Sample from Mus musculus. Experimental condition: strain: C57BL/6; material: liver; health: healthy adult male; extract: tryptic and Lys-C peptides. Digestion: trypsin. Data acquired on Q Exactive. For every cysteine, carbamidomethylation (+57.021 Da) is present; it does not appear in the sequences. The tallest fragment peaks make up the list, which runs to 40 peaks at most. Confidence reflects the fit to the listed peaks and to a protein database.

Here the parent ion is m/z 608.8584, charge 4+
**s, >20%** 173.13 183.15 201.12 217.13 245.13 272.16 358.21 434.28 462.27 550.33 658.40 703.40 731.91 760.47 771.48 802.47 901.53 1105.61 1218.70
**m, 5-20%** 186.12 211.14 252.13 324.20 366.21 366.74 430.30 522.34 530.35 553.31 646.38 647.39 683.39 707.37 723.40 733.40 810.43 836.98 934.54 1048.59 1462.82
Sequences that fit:
#1 GKLPPGPIPLPFIGNYLQLNRK, very high, 99%
Elemental formula: C116H186N30O27 | Calculated mass: 2431.4104 Da | Bonds covered: 12 of 21 | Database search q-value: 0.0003
Peak identities:
internal-LP-CO: 183.15
b2: 186.12
internal-LP: 211.14
internal-PF-CO: 217.13
internal-PF: 245.13
internal-PPG: 252.13
b7²⁺: 324.20
internal-PPGPI: 462.27
a6: 522.34
b6: 550.33
y9²⁺: 553.31
b7: 647.39
y5: 658.40
y11²⁺: 683.39
y12-NH3²⁺: 723.40
y12²⁺: 731.91
b8: 760.47
y6: 771.48
y14²⁺: 836.98
y7: 934.54
y8: 1048.59
y9: 1105.61
y10: 1218.70
y12: 1462.82